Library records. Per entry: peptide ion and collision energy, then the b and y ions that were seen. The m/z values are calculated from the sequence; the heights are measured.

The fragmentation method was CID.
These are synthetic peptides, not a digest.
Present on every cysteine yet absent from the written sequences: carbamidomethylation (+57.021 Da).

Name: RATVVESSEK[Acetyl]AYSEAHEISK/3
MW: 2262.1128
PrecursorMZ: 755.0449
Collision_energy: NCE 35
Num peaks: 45
234.145 7 y2
307.169 1 y5++
328.690 3 b6++
347.229 12 y3
372.206 5 b7++
407.209 1 y7++
428.262 6 b4
450.725 7 y8++
476.271 16 y4
527.330 31 b5
532.256 22 y9++
565.296 15 b10++
567.775 14 y10++
600.815 13 b11++
613.330 25 y5
652.828 22 y11++
656.373 34 b6
682.346 8 b12++
684.367 24 y6
717.349 15 y12++
725.862 18 b13++
743.405 34 b7
804.381 12 y14++
813.410 23 y7
830.437 18 b8
868.902 9 y15++
894.432 30 b16++
900.442 75 y8
918.437 4 y16++
959.479 100 b9
967.971 6 y17++
1015.495 59 b18++
1018.495 9 y18++
1054.013 5 y19++
1059.011 15 b19++
1063.505 66 y9
1129.585 24 b10
1134.543 42 y10
1200.622 33 b11
1304.648 9 y11
1363.685 16 b12
1433.691 1 y12
1450.717 3 b13
1579.760 3 b14
1650.797 2 b15

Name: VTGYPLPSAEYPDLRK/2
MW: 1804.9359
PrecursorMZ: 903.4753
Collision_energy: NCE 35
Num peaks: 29
303.214 1 y2
416.298 26 y3
421.208 5 b4
496.264 1 y8++
518.261 1 b5
531.325 1 y4
588.306 42 y10++
628.378 22 y5
631.345 17 b6
644.848 3 y11++
693.375 77 y12++
774.906 13 y13++
791.441 22 y6
803.417 30 y14++
815.430 3 b8
830.422 1 b15++
853.941 14 y15++
886.467 11 b9
920.484 8 y7
991.521 6 y8
1015.509 7 b10
1078.553 6 y9
1175.605 100 y10
1178.573 12 b11
1288.690 7 y11
1385.742 74 y12
1390.652 12 b13
1503.737 1 b14
1605.827 1 y14

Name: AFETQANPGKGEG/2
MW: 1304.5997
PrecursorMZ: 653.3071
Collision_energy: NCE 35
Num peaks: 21
219.113 2 b2
262.103 6 y3
348.155 3 b3
390.198 3 y4
447.220 3 y5
449.203 3 b4
522.759 5 b10++
544.273 52 y6
551.270 8 b11++
577.262 8 b5
615.791 100 b12++
617.789 4 y12++
729.353 13 y8
762.342 26 b7
857.411 4 y9
859.394 3 b8
916.416 4 b9
958.459 9 y10
1044.511 24 b10
1087.501 3 y11
1101.532 6 b11